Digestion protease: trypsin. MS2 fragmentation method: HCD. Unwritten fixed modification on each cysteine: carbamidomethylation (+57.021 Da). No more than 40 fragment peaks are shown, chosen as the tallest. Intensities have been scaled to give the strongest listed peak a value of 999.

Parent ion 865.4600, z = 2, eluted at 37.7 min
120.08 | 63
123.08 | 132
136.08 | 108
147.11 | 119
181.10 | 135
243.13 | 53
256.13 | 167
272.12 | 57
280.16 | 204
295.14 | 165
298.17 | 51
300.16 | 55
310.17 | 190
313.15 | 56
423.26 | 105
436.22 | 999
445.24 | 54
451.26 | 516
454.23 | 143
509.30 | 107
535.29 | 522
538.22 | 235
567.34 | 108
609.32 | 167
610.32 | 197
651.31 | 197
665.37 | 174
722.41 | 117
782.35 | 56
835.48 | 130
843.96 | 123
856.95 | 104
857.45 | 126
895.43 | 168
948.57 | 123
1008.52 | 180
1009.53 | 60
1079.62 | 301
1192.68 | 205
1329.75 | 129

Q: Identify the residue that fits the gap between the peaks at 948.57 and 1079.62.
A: Delta = 131.05; match: methionine (M) (residue mass 131.04).

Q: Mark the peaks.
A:
- 136.08: imm. Y
- 147.11: y1
- 243.13: int(LE)
- 272.12: b2
- 300.16: int(IGE)
- 310.17: y2
- 423.26: y3
- 538.22: b4
- 609.32: y5
- 651.31: b5
- 665.37: y11^2
- 722.41: y6
- 782.35: b6
- 835.48: y7
- 856.95: parent-17^2
- 857.45: parent-17^2 isotope
- 895.43: b7
- 948.57: y8
- 1008.52: b8
- 1079.62: y9
- 1192.68: y10
- 1329.75: y11

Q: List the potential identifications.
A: [Carbamyl]-DLEHLMLLIGELYK (99%)

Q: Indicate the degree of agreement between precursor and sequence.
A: The m/z should be 865.4633 in theory, so the error is -3.8 ppm.

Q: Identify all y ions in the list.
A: y1, y2, y3, y5, y6, y7, y8, y9, y10 and y11.

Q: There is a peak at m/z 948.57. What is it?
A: At m/z 948.57 the ion is y8, which denotes the last 8 residues (LLIGELYK), charge 1+.